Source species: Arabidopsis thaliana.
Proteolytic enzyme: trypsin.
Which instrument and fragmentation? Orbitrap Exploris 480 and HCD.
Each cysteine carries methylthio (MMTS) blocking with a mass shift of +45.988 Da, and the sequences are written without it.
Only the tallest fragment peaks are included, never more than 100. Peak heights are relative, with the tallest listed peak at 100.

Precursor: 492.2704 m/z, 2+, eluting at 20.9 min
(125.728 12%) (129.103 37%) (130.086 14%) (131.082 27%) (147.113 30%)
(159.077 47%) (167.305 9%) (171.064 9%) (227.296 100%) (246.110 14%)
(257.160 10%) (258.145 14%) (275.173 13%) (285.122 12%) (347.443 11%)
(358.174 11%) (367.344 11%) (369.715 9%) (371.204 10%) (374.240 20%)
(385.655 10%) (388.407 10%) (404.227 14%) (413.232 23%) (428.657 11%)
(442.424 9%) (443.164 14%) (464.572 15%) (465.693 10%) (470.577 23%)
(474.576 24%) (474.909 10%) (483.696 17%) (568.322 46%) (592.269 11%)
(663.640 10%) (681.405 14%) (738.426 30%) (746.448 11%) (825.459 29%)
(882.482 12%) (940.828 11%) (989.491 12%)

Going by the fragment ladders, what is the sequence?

Given a precursor m/z of 492.2704 and a charge of 2+, the neutral mass equals 982.526 Da.

From the C-terminus, the y series, with water plus one proton (19.018) as its origin:
y1 147.113: +128.095 = K
y2 275.173: +128.060 = Q
y3 374.240: +99.067 = V
y5 568.322: +194.082 = maybe G + H; order not shown
y6 681.405: +113.083 = L/I
y7 738.426: +57.021 = G
y8 825.459: +87.033 = S
y9 882.482: +57.023 = G
Beyond the last y ion, up to the whole peptide (MH+): 101.05 = T

b ladder, starting at 1.007 for a proton, read from the N-terminus:
b2 159.077: +158.070 = maybe A + S, or G + T; order not shown
b3 246.110: +87.033 = S

The steps fix TGSGL[194.082 Da]VQK, where a mass stands for residues that they leave open. Each L may be isoleucine.

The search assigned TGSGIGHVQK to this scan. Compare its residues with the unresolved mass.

- GH: calculated 194.080, observed 194.082
The peptide's calculated mass is 982.520 Da.

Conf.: fairly confident
Assignments: 147.113 y1, 275.173 y2, 374.240 y3, 568.322 y5, 681.405 y6, 738.426 y7, 369.715 y7++, 825.459 y8, 413.232 y8++, 882.482 y9, 159.077 b2, 246.110 b3, 129.103 y1-H2O, 130.086 y1-NH3, 257.160 y2-H2O, 258.145 y2-NH3, 404.227 y8-H2O++, 285.122 b4-H2O, 131.082 a2